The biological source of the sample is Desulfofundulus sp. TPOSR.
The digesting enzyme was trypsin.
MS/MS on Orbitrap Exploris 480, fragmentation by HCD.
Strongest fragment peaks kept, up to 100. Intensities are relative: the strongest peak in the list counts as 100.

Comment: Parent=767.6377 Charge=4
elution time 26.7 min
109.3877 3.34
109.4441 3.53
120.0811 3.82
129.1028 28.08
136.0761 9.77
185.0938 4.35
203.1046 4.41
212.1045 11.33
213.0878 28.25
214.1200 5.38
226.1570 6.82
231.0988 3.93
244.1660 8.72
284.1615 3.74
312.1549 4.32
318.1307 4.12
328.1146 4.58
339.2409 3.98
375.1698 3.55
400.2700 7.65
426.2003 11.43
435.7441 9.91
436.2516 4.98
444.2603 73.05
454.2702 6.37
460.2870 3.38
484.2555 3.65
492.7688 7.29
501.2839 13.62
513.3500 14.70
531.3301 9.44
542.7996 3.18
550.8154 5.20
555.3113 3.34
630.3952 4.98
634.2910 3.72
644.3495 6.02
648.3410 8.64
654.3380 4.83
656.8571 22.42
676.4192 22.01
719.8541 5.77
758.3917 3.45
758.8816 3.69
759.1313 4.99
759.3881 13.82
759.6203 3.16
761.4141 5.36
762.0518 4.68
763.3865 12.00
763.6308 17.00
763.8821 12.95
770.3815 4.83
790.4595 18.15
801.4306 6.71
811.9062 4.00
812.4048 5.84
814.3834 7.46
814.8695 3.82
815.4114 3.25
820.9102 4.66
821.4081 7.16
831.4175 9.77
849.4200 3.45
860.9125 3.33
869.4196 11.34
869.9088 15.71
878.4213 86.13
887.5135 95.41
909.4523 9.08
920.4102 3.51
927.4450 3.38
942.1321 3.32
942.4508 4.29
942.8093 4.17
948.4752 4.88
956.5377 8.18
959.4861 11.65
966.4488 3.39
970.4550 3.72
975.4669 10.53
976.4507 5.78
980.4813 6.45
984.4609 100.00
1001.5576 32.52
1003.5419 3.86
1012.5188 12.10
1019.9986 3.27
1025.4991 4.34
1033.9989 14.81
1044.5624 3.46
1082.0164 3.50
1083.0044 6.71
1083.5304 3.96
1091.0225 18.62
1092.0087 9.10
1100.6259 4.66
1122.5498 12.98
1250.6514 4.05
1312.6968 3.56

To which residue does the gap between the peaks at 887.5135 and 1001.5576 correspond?
It works out to 114.0441, which fits asparagine (N) (residue mass 114.0429).

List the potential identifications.
1) KPLDTFEQYKGMTTDPDVNPNYIRPK (99%)

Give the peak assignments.
120.0811 → Imm-F
129.1028 → y1-H2O
136.0761 → Imm-Y
185.0938 → int. DP-CO
203.1046 → int. TT
212.1045 → int. NP
213.0878 → int. DP
214.1200 → int. VN
226.1570 → b2
244.1660 → y2
312.1549 → int. PDV
318.1307 → int. TTD
328.1146 → int. DPD
339.2409 → b3
375.1698 → int. PNY
400.2700 → y3
426.2003 → int. PDVN
435.7441 → y7-NH3 2+
436.2516 → b4-H2O
444.2603 → y7 2+
454.2702 → b4
492.7688 → y8-NH3 2+
501.2839 → y8 2+
513.3500 → y4
550.8154 → y9 2+
555.3113 → b5
644.3495 → int. PNYIR
648.3410 → y11-NH3 2+
654.3380 → b11 2+
656.8571 → y11 2+
676.4192 → y5
719.8541 → b12 2+
763.3865 → p-NH3 4+
763.6308 → p-NH3 4+ M+1
763.8821 → p-NH3 4+ M+2
770.3815 → b13 2+
790.4595 → y6
811.9062 → b14-H2O 2+
812.4048 → b14-NH3 2+
815.4114 → y14 2+
820.9102 → b14 2+
821.4081 → b14 2+ M+1
831.4175 → b7
869.4196 → b15-H2O 2+
869.9088 → b15-NH3 2+
878.4213 → b15 2+
887.5135 → y7
909.4523 → y16 2+
942.1321 → b24 3+
942.4508 → b8-NH3
959.4861 → b8
975.4669 → b17-H2O 2+
980.4813 → y25 3+
984.4609 → b17 2+
1001.5576 → y8
1033.9989 → b18 2+
1082.0164 → b19-H2O 2+
1091.0225 → b19 2+
1100.6259 → y9
1122.5498 → b9
1250.6514 → b10
1312.6968 → y11

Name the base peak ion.
Ion: b17 2+. m/z: 984.4609. Corresponds to the first 17 residues (KPLDTFEQYKGMTTDPD), charge 2+.